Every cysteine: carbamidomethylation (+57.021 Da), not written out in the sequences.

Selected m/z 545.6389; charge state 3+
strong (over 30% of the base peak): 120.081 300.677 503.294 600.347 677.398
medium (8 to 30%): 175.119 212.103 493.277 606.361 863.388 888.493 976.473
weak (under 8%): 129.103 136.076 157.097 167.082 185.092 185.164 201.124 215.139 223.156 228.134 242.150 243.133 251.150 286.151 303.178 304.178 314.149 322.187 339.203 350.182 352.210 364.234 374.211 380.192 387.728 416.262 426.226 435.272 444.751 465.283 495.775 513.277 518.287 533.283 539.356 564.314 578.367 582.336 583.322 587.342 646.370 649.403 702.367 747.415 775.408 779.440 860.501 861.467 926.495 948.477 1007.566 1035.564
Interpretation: LELHLAPNFPSLQR [99%]
Mods: none
Molecular formula: C75H119N21O20
Calculated monoisotopic mass: 1633.8940 Da
Matched intensity: 85%
Interpreted peaks:
175.12	y1
303.18	y2
416.26	y3
503.29	y4
600.35	y5
300.68	y5^2
747.42	y6
374.21	y6^2
243.13	b2
493.28	b4
606.36	b5
677.40	b6
339.20	b6^2
387.73	b7^2
888.49	b8
444.75	b8^2
1035.56	b9
518.29	b9^2
286.15	y2-NH3
582.34	y5-H2O
583.32	y5-NH3
215.14	a2
465.28	a4
578.37	a5
649.40	a6
860.50	a8
1007.57	a9
157.10	int. PS-CO
167.08	int. PS-H2O
185.09	int. PS
201.12	int. SL
212.10	int. PN
223.16	int. LH-CO
242.15	int. LQ
251.15	int. LH
322.19	int. HLA
364.23	int. LHL
380.19	int. ELH
435.27	int. LHLA
120.08	Imm-F

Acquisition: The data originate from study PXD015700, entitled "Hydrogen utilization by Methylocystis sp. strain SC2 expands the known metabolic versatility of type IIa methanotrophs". The analysed material came from Methylocystis hydrogenophila. Recorded for this sample: strain: SC2; material: cells. The sample was digested using trypsin. Acquisition was done on Q Exactive.